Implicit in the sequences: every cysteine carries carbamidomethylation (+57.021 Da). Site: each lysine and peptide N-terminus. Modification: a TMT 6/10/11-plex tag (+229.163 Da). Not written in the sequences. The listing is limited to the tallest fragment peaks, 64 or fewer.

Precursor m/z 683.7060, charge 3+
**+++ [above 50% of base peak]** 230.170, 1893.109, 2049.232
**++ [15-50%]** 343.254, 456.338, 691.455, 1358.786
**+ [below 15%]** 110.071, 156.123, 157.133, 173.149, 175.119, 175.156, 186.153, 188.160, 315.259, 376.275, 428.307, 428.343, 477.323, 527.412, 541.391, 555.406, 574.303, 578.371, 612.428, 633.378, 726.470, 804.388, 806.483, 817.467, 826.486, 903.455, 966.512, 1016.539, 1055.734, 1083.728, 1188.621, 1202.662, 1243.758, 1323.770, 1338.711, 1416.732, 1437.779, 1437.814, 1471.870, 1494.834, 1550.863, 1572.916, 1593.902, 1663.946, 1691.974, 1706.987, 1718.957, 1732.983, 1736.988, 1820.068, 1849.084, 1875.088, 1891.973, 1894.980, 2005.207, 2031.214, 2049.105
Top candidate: STEALRWDLDQEK
Chance of being right: 0.90
Modifications: only the fixed ones; Cleavages seen: 3 of 12; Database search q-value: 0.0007; Protein match: Envoplakin (EVPL, Q92817); Residues: 1477-1489; Species: Homo sapiens; Precursor neutral mass: 2048.096 Da; Order not shown by the fragments: S1-D8, L9-D10, Q11-E12
Fragment matches:
376.275 → y1
633.378 → y3
1188.621 → b8
1416.732 → b10
2049.105 → precursor
230.170 → whole tag

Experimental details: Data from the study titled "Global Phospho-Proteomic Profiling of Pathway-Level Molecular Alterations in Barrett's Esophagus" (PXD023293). Taxon: Homo sapiens. Sample details: material: esophageal biopsy; multiplexed: Barrett's esophagus, paired adjacent normal and non-Barrett's control biopsies. The protease used was trypsin. Tandem mass spectra were obtained on Q Exactive HF-X. Multiply charged fragments may be listed at their singly charged m/z, since the data were charge-deconvoluted.